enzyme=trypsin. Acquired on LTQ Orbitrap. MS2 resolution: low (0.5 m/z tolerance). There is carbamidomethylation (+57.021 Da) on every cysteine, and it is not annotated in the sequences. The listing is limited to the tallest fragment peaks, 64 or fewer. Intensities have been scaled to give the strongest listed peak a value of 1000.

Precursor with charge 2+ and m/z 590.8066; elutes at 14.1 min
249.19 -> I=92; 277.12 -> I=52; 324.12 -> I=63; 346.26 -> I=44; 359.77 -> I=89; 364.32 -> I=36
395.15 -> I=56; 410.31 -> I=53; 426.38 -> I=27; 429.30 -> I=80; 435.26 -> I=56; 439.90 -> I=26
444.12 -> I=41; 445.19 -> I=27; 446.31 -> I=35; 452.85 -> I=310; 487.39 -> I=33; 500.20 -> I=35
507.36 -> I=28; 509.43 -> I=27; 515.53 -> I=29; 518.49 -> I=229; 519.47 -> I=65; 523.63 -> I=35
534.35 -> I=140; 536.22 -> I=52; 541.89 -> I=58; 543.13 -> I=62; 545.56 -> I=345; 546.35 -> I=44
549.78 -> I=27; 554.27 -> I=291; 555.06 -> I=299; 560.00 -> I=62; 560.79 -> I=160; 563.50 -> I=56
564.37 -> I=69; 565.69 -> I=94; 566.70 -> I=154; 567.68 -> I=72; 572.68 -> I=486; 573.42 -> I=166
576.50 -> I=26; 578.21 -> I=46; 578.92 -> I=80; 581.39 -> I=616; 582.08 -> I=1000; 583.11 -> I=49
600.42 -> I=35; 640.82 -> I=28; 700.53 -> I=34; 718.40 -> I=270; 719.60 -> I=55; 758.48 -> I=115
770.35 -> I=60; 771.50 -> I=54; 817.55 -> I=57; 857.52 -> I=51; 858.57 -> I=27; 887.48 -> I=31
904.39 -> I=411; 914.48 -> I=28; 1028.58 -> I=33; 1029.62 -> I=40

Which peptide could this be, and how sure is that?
{"LYSVHQEGNK[Label:13C(6)]": 0.99}

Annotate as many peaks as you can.
582.08 p-18^2+ | 581.39 y5 | 904.39 y8 | 452.85 y8^2+ | 718.40 y6 | 534.35 y9^2+ | 249.19 a2 or y2-18 | 359.77 y6^2+ | 429.30 b7^2+ | 324.12 y3 | 719.60 y6 isotope | 277.12 b2 | 857.52 b7 | 346.26 b3-18 | 364.32 b3 | 600.42 b5 | 1028.58 b9 | 914.48 b8 | 858.57 b7 isotope

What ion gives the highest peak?
The peak at m/z 582.08 is assigned to p-18^2+, which represents the whole peptide after loss of water.

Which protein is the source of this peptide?
T-complex protein 1 subunit theta (Cct8, P42932), residues 467 to 476; it is shared, with other genes numbering 1.

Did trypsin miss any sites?
Count: 0.